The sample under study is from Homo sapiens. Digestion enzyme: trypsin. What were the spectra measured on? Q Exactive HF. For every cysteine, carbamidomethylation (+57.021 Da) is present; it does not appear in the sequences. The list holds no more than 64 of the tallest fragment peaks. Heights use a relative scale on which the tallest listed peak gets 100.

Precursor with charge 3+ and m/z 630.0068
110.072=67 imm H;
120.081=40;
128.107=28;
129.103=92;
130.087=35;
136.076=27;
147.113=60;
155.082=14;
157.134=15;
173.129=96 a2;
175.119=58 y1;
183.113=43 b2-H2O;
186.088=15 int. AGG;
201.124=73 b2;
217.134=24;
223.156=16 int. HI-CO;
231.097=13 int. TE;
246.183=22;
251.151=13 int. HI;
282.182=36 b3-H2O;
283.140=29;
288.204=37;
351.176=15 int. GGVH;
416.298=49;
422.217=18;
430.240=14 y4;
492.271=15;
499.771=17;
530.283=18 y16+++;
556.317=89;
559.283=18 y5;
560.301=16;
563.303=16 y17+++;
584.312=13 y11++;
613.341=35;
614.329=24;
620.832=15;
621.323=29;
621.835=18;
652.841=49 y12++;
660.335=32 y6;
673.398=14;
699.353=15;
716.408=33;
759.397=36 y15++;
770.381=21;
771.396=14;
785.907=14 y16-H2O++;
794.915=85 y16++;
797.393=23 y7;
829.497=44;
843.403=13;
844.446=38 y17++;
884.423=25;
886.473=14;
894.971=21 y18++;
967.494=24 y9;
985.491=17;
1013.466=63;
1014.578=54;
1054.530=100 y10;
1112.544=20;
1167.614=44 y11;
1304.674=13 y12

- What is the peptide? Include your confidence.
  VTVAGGVHISGLHTESAPR [near certain]